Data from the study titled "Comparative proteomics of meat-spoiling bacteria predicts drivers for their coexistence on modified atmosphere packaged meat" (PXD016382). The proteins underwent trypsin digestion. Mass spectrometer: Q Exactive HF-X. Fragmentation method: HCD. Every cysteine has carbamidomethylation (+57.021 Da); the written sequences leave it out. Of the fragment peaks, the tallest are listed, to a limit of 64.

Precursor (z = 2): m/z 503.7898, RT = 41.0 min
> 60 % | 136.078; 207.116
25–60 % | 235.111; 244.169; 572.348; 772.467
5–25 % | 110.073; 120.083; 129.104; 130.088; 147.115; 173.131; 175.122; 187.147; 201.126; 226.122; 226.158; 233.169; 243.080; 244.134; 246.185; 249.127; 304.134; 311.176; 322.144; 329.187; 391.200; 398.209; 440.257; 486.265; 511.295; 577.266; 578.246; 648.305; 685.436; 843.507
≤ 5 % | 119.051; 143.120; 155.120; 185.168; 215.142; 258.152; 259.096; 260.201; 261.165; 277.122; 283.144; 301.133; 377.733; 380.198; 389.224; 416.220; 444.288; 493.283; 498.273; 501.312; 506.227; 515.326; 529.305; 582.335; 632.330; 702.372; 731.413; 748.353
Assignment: YASLGASIPK [firm, 99%]
Modifications: none
Chemical formula: C46H75N11O14
Explained intensity: 67%
Bond coverage: 8 of 9
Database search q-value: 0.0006
Source protein: ATP-dependent zinc metalloprotease FtsH (ftsH, A0A1D2KGM4)
Precursor neutral mass: 1005.565 Da
Annotation: 147.115 (y1 +K) | 244.169 (y2 +P) | 444.288 (y4 +SI) | 515.326 (y5 +A) | 572.348 (y6 +G) | 685.436 (y7 +L) | 772.467 (y8 +S) | 843.507 (y9 +A) | 235.111 (b2 +YA) | 322.144 (b3 +S) | 129.104 (y1-H2O) | 130.088 (y1-NH3) | 226.158 (y2-H2O) | 377.733 (y8-H2O 2+) | 304.134 (b3-H2O) | 207.116 (a2) | 173.131 (SL-CO internal) | 201.126 (SL internal) | 329.187 (ASLG internal) | 136.078 (imm Y)
Likely interfering peptide: HYYNIGIAADTDR, charge 3, m/z 503.58; its peaks: 175.122 (y1) | 301.133 (b2) | 391.200 (y3) | 506.227 (y4) | 577.266 (y5) | 578.246 (b4) | 648.305 (y6) | 748.353 (b6)